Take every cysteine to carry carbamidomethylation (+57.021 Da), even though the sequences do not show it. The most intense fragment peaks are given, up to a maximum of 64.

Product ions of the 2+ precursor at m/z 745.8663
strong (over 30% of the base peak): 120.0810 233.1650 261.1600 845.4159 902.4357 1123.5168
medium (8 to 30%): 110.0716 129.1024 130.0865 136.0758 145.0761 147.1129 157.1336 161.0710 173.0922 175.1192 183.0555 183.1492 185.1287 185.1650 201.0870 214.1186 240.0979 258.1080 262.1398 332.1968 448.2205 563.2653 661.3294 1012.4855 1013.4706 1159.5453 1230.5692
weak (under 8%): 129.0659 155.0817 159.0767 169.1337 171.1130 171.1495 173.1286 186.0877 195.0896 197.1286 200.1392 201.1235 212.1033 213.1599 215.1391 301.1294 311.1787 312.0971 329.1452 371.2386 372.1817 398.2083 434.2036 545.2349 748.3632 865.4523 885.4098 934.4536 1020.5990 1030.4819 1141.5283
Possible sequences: {"FLAEQGPSVNWDK": 0.99}
Formula: C68H99N17O21
Calculated monoisotopic mass: 1489.7201 Da
Intensity explained: 70%
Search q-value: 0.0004
Protein: UTP--glucose-1-phosphate uridylyltransferase (LOC118277941, A0A9R0DH86)
Protein positions: 78-90
Assigned peaks: 120.0810 [immonium F]; 129.1024 [y1-H2O]; 130.0865 [y1-NH3]; 147.1129 [y1]; 155.0817 [GP internal]; 157.1336 [LA-CO internal]; 173.0922 [AE-CO internal]; 185.1287 [LA internal]; 186.0877 [QG internal]; 201.0870 [AE internal]; 214.1186 [VN internal]; 233.1650 [a2]; 240.0979 [EQ-H2O internal]; 258.1080 [EQ internal]; 261.1600 [b2]; 262.1398 [y2]; 301.1294 [NW internal]; 329.1452 [AEQ internal]; 332.1968 [b3]; 448.2205 [y3]; 545.2349 [y4-NH3]; 661.3294 [y5]; 748.3632 [y6]; 845.4159 [y7]; 885.4098 [y8-NH3]; 902.4357 [y8]; 1012.4855 [y9-H2O]; 1013.4706 [y9-NH3]; 1141.5283 [y10-H2O]; 1159.5453 [y10]; 1230.5692 [y11]

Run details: The study's record names Spodoptera frugiperda and Trichoplusia ni. Experimental condition: strain: Sf21; material: cells; extract: tryptic peptides, high pH reversed-phase prefractionated; method: MaxQuant Andromeda peak list, HCD FTMS. Proteins were digested with trypsin. Fragment m/z values are singly charged equivalents where a charge could be assigned, and as recorded otherwise.